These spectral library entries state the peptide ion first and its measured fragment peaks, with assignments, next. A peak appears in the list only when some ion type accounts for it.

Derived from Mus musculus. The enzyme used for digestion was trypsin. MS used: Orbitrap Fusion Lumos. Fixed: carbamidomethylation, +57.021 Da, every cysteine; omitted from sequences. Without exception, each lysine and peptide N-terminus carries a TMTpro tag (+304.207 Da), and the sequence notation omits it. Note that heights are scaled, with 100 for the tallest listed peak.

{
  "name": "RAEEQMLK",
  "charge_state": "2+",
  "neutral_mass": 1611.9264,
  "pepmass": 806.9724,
  "mz_array": [305.2165,451.3227,459.7583,461.3175,504.3559,515.3250,525.2755,532.3535,564.4088,633.4042,644.3731,661.3943,695.4509,762.4498,773.4115,790.4406,798.4615,823.5151,890.5021,901.4745,918.5022,952.5479,1021.5515,1032.5178,1049.5448,1134.6381,1145.6104,1152.6327,1162.6440],
  "intensity_array": [41,76,10,48,19,11,11,10,30,31,27,54,16,36,31,100,94,15,15,59,25,11,34,55,33,92,36,14,44],
  "assignment": ["cleaved tag","y1","b5++","b1","a2","b2-NH3","b6++","b2","y2","a3","b3-NH3","b3","y3","a4","b4-NH3","b4","parent-NH3++","y4","a5","b5-NH3","b5","y5","a6","b6-NH3","b6","y7-H2O","b7-NH3","y7","b7"]
}
Estimated probability: 99%

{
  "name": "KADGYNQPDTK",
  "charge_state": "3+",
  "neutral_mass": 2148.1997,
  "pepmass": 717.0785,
  "mz_array": [101.0721,305.2148,451.3237,462.2990,552.3693,629.3608,684.8837,693.3911,711.4029,737.5110,764.4479,875.4798,923.5961],
  "intensity_array": [12,19,44,32,68,36,15,22,14,19,100,20,18],
  "assignment": ["Imm-Q","cleaved tag","y1","b3++","y2","b6++","b7-NH3++","b7++","parent-NH3+++","b1","y4","y5-NH3","b3"]
}
Estimated probability: 99%

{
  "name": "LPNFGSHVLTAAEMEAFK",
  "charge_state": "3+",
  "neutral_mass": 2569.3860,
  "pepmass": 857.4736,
  "mz_array": [110.0717,120.0815,305.2143,418.3029,451.3213,520.2874,529.2951,578.8309,598.3893,629.3950,669.4289,676.8890,833.4820,902.5103,920.5253,929.5140],
  "intensity_array": [100,27,17,41,27,18,32,12,19,15,17,18,8,21,41,13],
  "assignment": ["Imm-H","Imm-F","cleaved tag","b1","y1","b7-H2O++","b7++","b8++","y2","b3","y3","b10-H2O++","b5","b6-H2O","b6","y5"]
}
Estimated probability: 99%

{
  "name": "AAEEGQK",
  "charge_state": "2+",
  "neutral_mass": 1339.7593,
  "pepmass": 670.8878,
  "mz_array": [305.2163,348.2592,376.2525,447.2896,451.3230,576.3344,636.4045,705.3780,762.4064,765.4460,890.4618,965.5335],
  "intensity_array": [71,31,95,42,100,78,73,52,26,48,45,26],
  "assignment": ["cleaved tag","a1","b1","b2","y1","b3","y3","b4","b5","y4","b6","y6"]
}
Estimated probability: 99%

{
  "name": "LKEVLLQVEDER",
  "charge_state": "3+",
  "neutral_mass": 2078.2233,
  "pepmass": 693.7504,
  "mz_array": [101.0718,102.0560,112.0879,158.0936,175.1199,286.1516,287.1360,304.1631,305.2163,344.1497,390.3073,418.3000,419.1929,425.8064,490.3292,539.8561,548.2364,596.4042,647.2990,652.9459,716.9761,758.3372,775.3653,1001.5350,1100.6073,1101.6116,1229.6589],
  "intensity_array": [9,7,5,7,41,4,5,100,13,3,8,18,8,5,10,20,6,21,7,9,9,6,6,13,9,11,8],
  "assignment": ["Imm-Q","Imm-E","Imm-R-NH3","y1-NH3","y1","y2-H2O","y2-NH3","y2","cleaved tag","internal VED","a1","b1","y3","b2++","b3++","b4++","y4","b5++","y5","b6++","b7++","y6-NH3","y6","y8","y9","y9 isotope","y10"]
}
Estimated probability: 99%

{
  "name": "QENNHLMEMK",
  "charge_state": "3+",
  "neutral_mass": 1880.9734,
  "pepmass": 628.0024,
  "mz_array": [110.0718,305.2178,451.3261,464.2371,562.3226,582.3636,676.3602,693.3958,711.4078,790.4000,842.4455,955.5273],
  "intensity_array": [100,19,32,14,9,13,14,10,10,63,19,14],
  "assignment": ["Imm-H","cleaved tag","y1","b5++","b2","y2","b3","y3-H2O","y3","b4","y4","y5"]
}
Estimated probability: 99%